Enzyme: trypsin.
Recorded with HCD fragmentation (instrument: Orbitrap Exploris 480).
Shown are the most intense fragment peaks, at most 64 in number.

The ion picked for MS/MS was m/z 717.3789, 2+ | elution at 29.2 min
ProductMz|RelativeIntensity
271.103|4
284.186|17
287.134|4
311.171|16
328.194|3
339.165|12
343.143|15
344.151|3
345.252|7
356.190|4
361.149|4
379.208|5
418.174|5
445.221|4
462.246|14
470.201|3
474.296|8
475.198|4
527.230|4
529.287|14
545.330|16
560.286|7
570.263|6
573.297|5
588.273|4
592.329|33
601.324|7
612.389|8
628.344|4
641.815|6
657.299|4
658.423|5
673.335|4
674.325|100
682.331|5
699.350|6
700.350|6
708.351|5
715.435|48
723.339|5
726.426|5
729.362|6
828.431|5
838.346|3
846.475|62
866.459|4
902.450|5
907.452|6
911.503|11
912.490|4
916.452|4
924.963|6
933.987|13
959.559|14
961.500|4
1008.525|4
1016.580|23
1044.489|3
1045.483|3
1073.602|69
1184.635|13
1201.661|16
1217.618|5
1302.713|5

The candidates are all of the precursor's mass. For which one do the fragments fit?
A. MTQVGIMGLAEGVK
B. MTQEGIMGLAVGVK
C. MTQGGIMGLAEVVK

Candidate C. Matched b and y fragment ions: 5 for A, 5 for B and 15 for C.

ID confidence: 0.99
Annotated peaks:
* 1073.602 = y11
* 846.475 = y8
* 715.435 = y7
* 592.329 = y12-H2O^2+
* 1016.580 = y10
* 1201.661 = y12
* 545.330 = y5
* 343.143 = b3-H2O
* 959.559 = y9
* 1184.635 = y12-NH3
* 474.296 = y4
* 345.252 = y3
* 560.286 = a6
* 570.263 = b6-H2O
* 1302.713 = y13
* 418.174 = b4
* 658.423 = y6
* 287.134 = int TQG
* 475.198 = b5
* 356.190 = int QGGI
* 588.273 = b6
* 361.149 = b3